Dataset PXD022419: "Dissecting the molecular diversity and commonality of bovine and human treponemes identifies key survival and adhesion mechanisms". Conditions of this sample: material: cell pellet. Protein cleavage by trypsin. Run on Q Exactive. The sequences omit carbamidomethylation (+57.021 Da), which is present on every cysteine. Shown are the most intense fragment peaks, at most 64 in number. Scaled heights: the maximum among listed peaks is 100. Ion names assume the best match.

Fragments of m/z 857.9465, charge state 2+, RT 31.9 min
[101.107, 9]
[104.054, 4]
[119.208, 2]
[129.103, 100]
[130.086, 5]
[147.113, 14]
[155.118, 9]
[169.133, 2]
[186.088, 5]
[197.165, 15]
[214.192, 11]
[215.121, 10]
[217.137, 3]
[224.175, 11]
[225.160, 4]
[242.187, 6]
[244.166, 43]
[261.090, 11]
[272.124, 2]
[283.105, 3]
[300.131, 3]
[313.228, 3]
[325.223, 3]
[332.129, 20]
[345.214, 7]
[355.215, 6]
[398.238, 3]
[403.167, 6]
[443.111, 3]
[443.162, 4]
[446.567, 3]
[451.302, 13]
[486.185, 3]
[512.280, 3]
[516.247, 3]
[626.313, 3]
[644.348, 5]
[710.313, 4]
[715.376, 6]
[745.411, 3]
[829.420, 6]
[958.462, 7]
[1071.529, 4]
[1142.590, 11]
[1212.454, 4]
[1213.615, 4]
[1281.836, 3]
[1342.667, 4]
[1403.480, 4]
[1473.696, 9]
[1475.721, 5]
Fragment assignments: y1 (147.11); y2 (244.17); y3 (345.21); y7 (715.38); y8 (829.42); y9 (958.46); y11 (1142.59); y12 (1213.62); y13 (1342.67); y14 (1473.70); b2 (242.19); b6 (644.35); y1-H2O (129.10); y1-NH3 (130.09); y4-H2O (398.24); y5-H2O (512.28); b2-H2O (224.18); b2-NH3 (225.16); b3-H2O (355.22); a1 (101.11); a2 (214.19); int GQ (186.09); int ME (261.09); int EAA (272.12); int NGQ (300.13); int MEA (332.13); int MEAA (403.17); immonium M (104.05)
First choice: KIMEAAIENGQNATPK (99%)
Modified residues: none
Molecular formula: C72H123N21O25S
Share of listed intensity explained: 75%
Cleavages seen: 11 of 15